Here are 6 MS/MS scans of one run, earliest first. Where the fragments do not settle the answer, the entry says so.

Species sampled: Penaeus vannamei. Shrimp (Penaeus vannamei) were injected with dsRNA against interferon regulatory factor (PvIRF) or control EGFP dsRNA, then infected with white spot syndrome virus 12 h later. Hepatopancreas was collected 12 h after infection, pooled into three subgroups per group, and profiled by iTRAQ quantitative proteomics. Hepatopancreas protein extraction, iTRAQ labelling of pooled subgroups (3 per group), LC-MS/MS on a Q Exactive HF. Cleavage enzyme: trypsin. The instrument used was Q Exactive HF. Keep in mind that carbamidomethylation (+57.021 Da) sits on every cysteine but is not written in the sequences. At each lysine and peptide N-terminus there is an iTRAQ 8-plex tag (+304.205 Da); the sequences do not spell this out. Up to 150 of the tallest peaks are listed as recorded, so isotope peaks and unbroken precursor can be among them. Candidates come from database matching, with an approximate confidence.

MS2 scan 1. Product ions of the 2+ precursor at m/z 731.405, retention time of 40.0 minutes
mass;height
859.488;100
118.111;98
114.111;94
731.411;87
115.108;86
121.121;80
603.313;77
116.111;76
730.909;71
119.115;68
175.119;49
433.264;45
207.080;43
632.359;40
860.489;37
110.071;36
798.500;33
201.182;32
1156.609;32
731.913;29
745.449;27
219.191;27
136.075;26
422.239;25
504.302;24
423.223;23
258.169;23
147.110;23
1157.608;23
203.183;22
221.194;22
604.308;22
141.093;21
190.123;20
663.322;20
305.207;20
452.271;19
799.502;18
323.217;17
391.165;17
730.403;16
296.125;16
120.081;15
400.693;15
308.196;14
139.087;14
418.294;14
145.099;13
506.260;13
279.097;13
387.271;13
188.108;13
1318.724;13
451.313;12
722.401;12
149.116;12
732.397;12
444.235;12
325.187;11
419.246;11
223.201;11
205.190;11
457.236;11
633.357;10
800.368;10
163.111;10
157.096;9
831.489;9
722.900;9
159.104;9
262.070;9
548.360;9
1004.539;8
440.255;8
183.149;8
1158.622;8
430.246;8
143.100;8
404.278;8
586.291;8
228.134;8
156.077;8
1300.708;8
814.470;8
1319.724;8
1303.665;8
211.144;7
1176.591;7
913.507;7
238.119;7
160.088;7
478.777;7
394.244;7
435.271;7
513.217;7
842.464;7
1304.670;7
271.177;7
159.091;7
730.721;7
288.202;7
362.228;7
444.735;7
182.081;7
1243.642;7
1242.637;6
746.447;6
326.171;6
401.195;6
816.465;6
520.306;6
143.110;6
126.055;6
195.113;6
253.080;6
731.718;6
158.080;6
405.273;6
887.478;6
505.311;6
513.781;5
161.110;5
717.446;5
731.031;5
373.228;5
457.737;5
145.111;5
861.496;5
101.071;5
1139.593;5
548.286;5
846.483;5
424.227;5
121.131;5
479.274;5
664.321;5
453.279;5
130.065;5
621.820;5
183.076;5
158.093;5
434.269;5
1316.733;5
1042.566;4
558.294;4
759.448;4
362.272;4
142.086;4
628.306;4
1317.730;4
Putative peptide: NEDHILFLR at M+1 (90%)
Fragment annotation:
Imm-H 110.07
tag reporter 114.11
tag reporter 115.11
tag reporter 116.11
tag reporter 118.11
tag reporter 119.12
tag reporter 121.12
y1-17 158.09
y1 175.12
y2-17 271.18
y2 288.20
b4^2 400.69
b4^2 13C 401.20
y3 435.27
b5^2 457.24
b5^2 13C 457.74
b6^2 513.78
a2 520.31
b2 548.29
y4 548.36
b3 663.32
b3 13C 664.32
precursor-17^2 722.40
precursor-17^2 13C 722.90
precursor^2 730.91
precursor^2 13C 731.41
precursor^2 13C2 731.91
y6 798.50
y6 13C 799.50
b4 800.37
y7 913.51
y8 1042.57
b7-17 1156.61
b7-17 13C 1157.61

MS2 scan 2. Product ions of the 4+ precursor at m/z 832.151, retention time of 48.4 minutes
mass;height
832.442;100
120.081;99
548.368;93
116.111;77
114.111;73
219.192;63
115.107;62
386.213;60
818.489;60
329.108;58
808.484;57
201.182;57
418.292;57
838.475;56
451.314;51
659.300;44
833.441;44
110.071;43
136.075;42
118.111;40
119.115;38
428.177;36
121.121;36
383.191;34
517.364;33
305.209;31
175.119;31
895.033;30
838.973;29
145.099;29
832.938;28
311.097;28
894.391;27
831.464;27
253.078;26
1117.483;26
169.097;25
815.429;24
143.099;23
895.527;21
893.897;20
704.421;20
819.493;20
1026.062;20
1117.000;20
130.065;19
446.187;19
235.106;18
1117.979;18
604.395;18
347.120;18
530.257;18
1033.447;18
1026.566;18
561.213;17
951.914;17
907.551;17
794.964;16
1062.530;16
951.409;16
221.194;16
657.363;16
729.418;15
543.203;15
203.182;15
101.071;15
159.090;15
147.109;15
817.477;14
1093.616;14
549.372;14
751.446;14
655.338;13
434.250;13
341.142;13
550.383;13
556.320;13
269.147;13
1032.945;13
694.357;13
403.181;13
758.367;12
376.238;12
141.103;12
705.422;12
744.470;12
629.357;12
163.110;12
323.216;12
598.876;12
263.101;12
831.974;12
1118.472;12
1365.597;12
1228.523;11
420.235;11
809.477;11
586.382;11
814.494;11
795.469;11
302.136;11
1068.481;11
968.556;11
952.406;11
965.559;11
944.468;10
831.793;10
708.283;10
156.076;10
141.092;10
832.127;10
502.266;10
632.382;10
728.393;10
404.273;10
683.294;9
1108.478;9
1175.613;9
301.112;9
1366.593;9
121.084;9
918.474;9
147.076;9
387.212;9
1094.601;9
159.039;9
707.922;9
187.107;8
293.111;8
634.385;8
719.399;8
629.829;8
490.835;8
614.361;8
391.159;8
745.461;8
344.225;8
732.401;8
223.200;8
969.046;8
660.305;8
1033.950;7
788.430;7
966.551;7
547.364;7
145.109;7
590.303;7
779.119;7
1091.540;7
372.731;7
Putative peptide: IVSVDFQPAYNAVN(+0.98)HHCEMYELVER (55%); else IVSVDFQPAYN(+0.98)AVNHHCEMYELVER (40%)
These differ only in where the modification sits.
Fragment annotation, assuming the first:
Imm-Q 101.07
Imm-H 110.07
tag reporter 114.11
tag reporter 115.11
tag reporter 116.11
tag reporter 118.11
tag reporter 119.12
tag reporter 121.12
Imm-Y 136.08
y1 175.12
internal SVD 302.14
cleaved tag 305.21
internal DFQ 391.16
b1 418.29
b2 517.36
b3-18 586.38
b3 604.40
y10^2 683.29
b5 818.49
b5 13C 819.49
y14^2 894.39
y15^2 951.41
y15^2 13C 951.91
b6 965.56
y16^2 1032.95
y16^2 13C 1033.45
y16^2 13C2 1033.95
b7 1093.62
y18-17^2 1108.48
y18^2 1117.00
y9 1228.52
y10 1365.60
y10 13C 1366.59

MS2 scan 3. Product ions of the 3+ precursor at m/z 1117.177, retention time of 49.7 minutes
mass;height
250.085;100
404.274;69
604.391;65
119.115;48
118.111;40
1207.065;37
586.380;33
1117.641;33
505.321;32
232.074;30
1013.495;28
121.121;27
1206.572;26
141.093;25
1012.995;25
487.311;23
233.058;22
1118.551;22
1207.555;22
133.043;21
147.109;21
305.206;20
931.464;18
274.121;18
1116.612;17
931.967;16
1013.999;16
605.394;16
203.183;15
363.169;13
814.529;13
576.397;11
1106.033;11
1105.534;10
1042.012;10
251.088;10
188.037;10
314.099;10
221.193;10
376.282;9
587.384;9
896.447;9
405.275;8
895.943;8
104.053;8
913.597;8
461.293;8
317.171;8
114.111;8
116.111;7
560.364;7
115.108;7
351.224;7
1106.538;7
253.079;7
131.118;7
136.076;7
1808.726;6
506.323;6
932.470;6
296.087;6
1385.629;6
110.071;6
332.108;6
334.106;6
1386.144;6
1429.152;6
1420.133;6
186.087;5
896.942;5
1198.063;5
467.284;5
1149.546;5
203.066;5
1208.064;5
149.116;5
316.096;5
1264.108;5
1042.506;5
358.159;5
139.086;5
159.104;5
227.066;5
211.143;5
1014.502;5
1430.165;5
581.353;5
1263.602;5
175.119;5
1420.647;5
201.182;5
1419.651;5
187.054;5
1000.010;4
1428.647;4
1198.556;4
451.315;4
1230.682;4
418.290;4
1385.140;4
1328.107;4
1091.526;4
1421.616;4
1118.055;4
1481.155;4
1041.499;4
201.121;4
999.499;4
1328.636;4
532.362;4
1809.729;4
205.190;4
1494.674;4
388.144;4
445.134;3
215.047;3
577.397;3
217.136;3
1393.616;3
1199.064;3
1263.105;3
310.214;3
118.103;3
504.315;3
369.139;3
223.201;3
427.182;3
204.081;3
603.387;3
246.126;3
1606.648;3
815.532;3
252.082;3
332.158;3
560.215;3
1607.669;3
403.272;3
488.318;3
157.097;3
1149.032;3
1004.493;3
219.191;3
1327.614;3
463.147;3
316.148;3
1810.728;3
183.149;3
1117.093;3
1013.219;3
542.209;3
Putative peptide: VTVPIVSDDECRDAYGQSDIEDSMICA (99%)
Fragment annotation:
Imm-M 104.05
tag reporter 114.11
tag reporter 115.11
tag reporter 116.11
tag reporter 118.10
tag reporter 118.11
tag reporter 119.12
tag reporter 121.12
Imm-C(cam) 133.04
Imm-Y 136.08
internal PI-28 183.15
internal GQ 186.09
internal TV 201.12
internal SD 203.07
internal PI 211.14
y2-18 232.07
internal IC-28 246.13
y2 250.09
y2 13C 251.09
internal IC 274.12
internal VPI 310.21
internal EDS-18 314.10
internal DSM-18 316.10
internal SDI 316.15
internal EDS 332.11
internal DSM 334.11
internal DIE 358.16
y3 363.17
a1 376.28
internal GQSD 388.14
b1 404.27
b1 13C 405.28
internal EDSM 463.15
b2-18 487.31
b2-18 13C 488.32
b2 505.32
b2 13C 506.32
a3 576.40
a3 13C 577.40
b3-18 586.38
b3-18 13C 587.38
b3 604.39
b3 13C 605.39
b5 814.53
b5 13C 815.53
b13^2 895.94
b13^2 13C 896.45
b13^2 13C2 896.94
b6 913.60
b14^2 931.46
b14^2 13C 931.97
b14^2 13C2 932.47
b15-17^2 1004.49
b15^2 1013.00
b15^2 13C 1013.50
b15^2 13C2 1014.00
b15^2 13C3 1014.50
b16^2 1041.50
b17^2 1105.53
b17^2 13C 1106.03
b17^2 13C2 1106.54
b18^2 1149.03
b19-17^2 1198.06
b19-17^2 13C 1198.56
b19-17^2 13C2 1199.06
b19^2 1206.57
b19^2 13C 1207.07
b9 1230.68
b20^2 1263.11
b20^2 13C 1263.60
b20^2 13C2 1264.11
b21^2 1327.61
b21^2 13C 1328.11
b22^2 1385.14
b23-18^2 1419.65
b23-17^2 1420.13
b23-17^2 13C 1420.65
b23^2 1428.65
b23^2 13C 1429.15

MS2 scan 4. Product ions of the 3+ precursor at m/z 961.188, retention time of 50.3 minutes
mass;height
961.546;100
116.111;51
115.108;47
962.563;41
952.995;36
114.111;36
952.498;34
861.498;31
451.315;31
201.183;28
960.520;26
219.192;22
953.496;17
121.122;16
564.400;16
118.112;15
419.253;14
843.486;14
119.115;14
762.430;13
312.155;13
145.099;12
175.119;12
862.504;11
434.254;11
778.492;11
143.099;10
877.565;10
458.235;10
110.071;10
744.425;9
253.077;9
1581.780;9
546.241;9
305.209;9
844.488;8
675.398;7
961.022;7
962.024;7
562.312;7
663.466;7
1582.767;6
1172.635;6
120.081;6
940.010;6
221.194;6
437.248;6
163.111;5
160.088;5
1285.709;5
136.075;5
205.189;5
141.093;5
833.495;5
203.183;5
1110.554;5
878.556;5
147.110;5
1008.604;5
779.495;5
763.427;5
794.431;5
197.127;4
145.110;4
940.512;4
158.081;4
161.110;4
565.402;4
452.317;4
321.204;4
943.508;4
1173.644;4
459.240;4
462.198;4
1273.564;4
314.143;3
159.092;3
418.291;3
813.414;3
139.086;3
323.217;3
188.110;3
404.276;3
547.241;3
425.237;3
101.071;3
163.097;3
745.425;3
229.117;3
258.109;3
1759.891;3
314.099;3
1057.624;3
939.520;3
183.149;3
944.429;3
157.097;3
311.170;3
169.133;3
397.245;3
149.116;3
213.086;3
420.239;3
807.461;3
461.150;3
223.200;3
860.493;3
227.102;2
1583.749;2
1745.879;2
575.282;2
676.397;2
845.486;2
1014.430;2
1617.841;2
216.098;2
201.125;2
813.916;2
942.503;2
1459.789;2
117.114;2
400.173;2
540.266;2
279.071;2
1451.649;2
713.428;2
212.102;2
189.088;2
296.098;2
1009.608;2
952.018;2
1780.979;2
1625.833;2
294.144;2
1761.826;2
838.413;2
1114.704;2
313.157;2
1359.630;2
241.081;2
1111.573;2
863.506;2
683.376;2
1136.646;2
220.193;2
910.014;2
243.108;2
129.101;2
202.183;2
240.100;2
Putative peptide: EQLSVPVDINSEEQMVDVIK at M+1 (90%); else EQLSVPVDIN(+0.98)SEEQMVDVIK (5%)
Deamidation and a 13C precursor both add about 1 Da.
Fragment annotation, assuming the first:
Imm-Q 101.07
tag reporter 114.11
tag reporter 115.11
tag reporter 116.11
tag reporter 117.11
tag reporter 118.11
tag reporter 119.12
tag reporter 121.12
cleaved tag 305.21
internal PVD 312.16
internal PVD 13C 313.16
internal LSVP 397.25
internal PVDI 425.24
b1 434.25
y1 451.32
y1 13C 452.32
b2 562.31
y2 564.40
y2 13C 565.40
y3 663.47
b3 675.40
b3 13C 676.40
b4-18 744.43
b4-18 13C 745.43
b4 762.43
b4 13C 763.43
y4 778.49
y4 13C 779.50
b5-18 843.49
b5-18 13C 844.49
b5-18 13C2 845.49
b5 861.50
b5 13C 862.50
b5 13C2 863.51
y5 877.57
y6 1008.60
y6 13C 1009.61
b7 1057.62
y7 1136.65
b8 1172.64
b8 13C 1173.64
b9 1285.71

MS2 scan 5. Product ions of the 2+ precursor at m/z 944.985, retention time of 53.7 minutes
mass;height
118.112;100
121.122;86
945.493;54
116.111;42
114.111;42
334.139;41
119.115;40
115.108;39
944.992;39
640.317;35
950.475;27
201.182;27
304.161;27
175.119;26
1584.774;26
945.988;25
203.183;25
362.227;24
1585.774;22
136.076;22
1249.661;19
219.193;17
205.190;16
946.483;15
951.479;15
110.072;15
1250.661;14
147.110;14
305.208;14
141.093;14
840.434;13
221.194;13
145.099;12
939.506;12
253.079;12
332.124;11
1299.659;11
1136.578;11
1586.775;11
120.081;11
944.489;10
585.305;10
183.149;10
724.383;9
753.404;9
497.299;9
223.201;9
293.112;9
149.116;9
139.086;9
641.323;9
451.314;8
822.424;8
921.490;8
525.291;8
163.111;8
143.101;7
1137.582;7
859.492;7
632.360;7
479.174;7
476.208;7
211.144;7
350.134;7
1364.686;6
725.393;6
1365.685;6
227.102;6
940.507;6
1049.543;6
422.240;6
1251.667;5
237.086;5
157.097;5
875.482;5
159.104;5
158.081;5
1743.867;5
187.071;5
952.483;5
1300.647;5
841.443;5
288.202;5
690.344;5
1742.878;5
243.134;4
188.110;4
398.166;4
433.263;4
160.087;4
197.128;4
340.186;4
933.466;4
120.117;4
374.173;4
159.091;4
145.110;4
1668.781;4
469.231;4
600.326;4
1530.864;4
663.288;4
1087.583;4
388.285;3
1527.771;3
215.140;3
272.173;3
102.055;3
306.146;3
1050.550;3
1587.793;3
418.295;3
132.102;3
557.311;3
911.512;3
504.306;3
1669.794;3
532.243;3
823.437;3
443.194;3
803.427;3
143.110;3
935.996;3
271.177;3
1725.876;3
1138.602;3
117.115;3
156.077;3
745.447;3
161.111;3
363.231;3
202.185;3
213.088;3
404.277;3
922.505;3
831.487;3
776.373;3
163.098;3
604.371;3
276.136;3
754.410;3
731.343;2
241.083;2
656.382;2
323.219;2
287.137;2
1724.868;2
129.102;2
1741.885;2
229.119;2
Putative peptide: GYDLSVPEFSAMIR (99%)
Fragment annotation:
Imm-E 102.06
tag reporter 114.11
tag reporter 115.11
tag reporter 116.11
tag reporter 117.12
tag reporter 118.11
tag reporter 119.12
tag reporter 120.12
tag reporter 121.12
Imm-Y 136.08
y1 175.12
y2-17 271.18
y2 288.20
internal FSA 306.15
b1 362.23
b1 13C 363.23
internal PEF 374.17
a2 497.30
b2 525.29
internal PEFSA 532.24
b3 640.32
b3 13C 641.32
y6 724.38
y6 13C 725.39
b4 753.40
b4 13C 754.41
b5-18 822.42
b5 840.43
b5 13C 841.44
a6 911.51
b6-18 921.49
y8-17 933.47
precursor-18^2 936.00
b6 939.51
b6 13C 940.51
precursor^2 944.99
precursor^2 13C 945.49
precursor^2 13C2 945.99
precursor^2 13C3 946.48
y8 950.48
y8 13C 951.48
y8 13C2 952.48
y9 1049.54
y9 13C 1050.55
y10 1136.58
y10 13C 1137.58
y11 1249.66
y11 13C 1250.66
y11 13C2 1251.67
y12 1364.69
y12 13C 1365.69
y13 1527.77

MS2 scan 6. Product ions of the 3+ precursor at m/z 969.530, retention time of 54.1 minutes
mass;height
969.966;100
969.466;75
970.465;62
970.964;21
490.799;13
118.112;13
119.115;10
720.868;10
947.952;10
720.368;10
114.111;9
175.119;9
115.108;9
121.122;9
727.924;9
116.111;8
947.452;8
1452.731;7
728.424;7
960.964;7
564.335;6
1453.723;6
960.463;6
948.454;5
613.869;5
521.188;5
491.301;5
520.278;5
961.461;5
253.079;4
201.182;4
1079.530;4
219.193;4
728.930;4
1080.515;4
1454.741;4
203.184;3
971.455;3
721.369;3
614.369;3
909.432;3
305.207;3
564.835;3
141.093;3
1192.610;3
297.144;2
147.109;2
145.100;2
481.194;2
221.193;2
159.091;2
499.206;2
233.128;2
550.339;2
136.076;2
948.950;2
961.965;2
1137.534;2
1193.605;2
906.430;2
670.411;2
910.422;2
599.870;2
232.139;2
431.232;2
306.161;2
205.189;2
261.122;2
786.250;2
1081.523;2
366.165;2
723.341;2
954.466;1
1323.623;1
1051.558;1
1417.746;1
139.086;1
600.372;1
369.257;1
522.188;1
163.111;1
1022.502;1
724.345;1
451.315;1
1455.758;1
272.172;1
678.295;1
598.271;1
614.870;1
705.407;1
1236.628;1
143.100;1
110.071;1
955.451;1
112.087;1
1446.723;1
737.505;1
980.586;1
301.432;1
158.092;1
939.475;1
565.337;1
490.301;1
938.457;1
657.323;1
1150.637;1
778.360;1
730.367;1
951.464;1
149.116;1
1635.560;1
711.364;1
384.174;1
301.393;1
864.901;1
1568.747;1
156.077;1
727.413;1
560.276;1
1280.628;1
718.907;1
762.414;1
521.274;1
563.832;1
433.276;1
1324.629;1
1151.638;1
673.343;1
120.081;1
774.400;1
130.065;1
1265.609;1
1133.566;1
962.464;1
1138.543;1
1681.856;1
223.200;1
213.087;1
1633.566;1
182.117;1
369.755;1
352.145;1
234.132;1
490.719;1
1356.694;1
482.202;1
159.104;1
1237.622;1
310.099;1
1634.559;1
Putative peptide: KQDFVLDPYLGLWYEQQR (99%)
Fragment annotation:
Imm-R-17 112.09
tag reporter 114.11
tag reporter 115.11
tag reporter 116.11
tag reporter 118.11
tag reporter 119.12
tag reporter 121.12
Imm-Y 136.08
y1-17 158.09
Imm-W 159.09
y1 175.12
b1^2 369.26
b1^2 13C 369.76
y3 431.23
b3^2 490.80
b3^2 13C 491.30
y4 560.28
b4^2 564.34
b4^2 13C 564.84
b4^2 13C2 565.34
b5^2 613.87
b5^2 13C 614.37
b5^2 13C2 614.87
b6^2 670.41
b7-18^2 718.91
y5 723.34
y5 13C 724.35
b7^2 727.92
b7^2 13C 728.42
b7^2 13C2 728.93
b1 737.51
y6 909.43
b3 980.59
y7 1022.50
y8 1079.53
y9 1192.61
y9 13C 1193.61
y11 1452.73
y11 13C 1453.72